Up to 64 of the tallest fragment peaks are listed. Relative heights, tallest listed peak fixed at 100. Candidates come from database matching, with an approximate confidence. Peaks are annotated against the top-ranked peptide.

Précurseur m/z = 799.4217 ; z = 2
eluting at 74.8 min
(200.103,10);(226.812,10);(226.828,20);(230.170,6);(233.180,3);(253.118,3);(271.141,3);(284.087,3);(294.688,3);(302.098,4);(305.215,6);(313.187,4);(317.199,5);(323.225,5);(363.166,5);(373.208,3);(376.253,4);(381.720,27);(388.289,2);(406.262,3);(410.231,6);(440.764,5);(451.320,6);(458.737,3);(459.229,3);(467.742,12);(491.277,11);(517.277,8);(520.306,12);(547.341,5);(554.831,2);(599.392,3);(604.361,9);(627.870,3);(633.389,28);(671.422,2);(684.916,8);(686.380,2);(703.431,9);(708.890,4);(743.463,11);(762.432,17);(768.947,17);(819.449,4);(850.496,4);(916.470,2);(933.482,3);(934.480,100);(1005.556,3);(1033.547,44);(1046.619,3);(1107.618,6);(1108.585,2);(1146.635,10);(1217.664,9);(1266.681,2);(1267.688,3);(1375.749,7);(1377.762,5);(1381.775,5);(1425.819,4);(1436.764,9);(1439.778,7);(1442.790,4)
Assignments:
253.118,y_2 +AY
406.262,b_1 +[+304.2071]-T
520.306,b_2 +N
633.389,b_3 +L
762.432,b_4 +E
819.449,b_5 +G
934.480,b_6 +D
1033.547,b_7 +V
1146.635,b_8 +L
1217.664,b_9 +A
363.166,y_3-H2O
916.470,b_6-H2O
1005.556,a_7
200.103,int AQ
271.141,int AQA
284.087,int EGD-H2O
302.098,int EGD
313.187,int LAQ
305.215,intact tag
What it could be: {"[+304.2071]-TNLEGDVLAQAY": "99%"}
Mods: a TMTpro tag on the N-terminus | Precursor error: -2.0 ppm | Intensity explained: 49% | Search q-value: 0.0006 | From protein: Elongation factor Ts (tsf, P61331) | Position in protein: 102-113 | Organism: Bdellovibrio bacteriovorus | Neutral mass: 1596.829 Da

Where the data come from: Proteins were subjected to digestion with trypsin. Data were collected on Orbitrap Fusion Lumos.